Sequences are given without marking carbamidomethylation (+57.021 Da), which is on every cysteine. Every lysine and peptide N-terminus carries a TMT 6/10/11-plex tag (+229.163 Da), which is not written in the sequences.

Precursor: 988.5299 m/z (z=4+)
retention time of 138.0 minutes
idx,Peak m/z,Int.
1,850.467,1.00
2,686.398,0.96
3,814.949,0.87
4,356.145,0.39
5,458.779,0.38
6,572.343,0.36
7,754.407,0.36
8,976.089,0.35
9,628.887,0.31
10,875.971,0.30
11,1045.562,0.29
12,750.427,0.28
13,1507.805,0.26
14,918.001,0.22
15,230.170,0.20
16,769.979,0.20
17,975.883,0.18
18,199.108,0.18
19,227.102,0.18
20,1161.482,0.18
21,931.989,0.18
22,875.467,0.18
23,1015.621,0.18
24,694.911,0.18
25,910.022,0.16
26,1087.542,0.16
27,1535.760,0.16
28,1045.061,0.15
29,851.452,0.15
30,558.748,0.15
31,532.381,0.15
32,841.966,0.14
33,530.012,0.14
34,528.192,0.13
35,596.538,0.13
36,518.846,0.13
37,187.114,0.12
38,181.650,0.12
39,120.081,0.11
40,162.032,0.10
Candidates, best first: {"KDVDVQIDQEAYLPEEIAGGVEIYNGDRK": "high, 90%"}
Modifications: only the fixed ones
Molecular formula: C166[13C]12H283N40[15N]3O57
Monoisotopic mass: 3950.0882 Da
Error: +0.6 ppm
Share of listed intensity explained: 67%
Protein: ATPase H+ transporting V1 subunit E1 (ATP6V1E1, A0ABI7Z0R8)
Residues: 161-189
Species: Felis catus
Residues whose order the peaks leave open: K1-D4, L13-E15, E16-I17, A18-D27, R28-K29
Labelled peaks: int. PE-CO (199.108), int. PE (227.102), tag ion (230.170), int. PEE (356.145), b4++ (458.779), y2 (532.381), b6++ (572.343), b7++ (628.887), b8++ (686.398), b9++ (750.427), y12++ (754.407), b10++ (814.949), b11++ (850.467), y14++ (875.467), y14++ 13C (875.971), b5 (1015.621), y17++ (1045.061), y17++ 13C (1045.562), y12 (1507.805)

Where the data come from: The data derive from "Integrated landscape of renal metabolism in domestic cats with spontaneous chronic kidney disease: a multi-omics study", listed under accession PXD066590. In terms of species, the sample is from Felis catus. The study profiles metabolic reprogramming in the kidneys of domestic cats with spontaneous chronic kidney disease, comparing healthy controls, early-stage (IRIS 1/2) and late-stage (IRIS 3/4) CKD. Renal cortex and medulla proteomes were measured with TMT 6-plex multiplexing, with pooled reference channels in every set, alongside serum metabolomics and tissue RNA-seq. Conditions of this sample: material: kidney medulla. Digestion enzyme: trypsin. Tandem mass spectra were obtained on Orbitrap Fusion Lumos.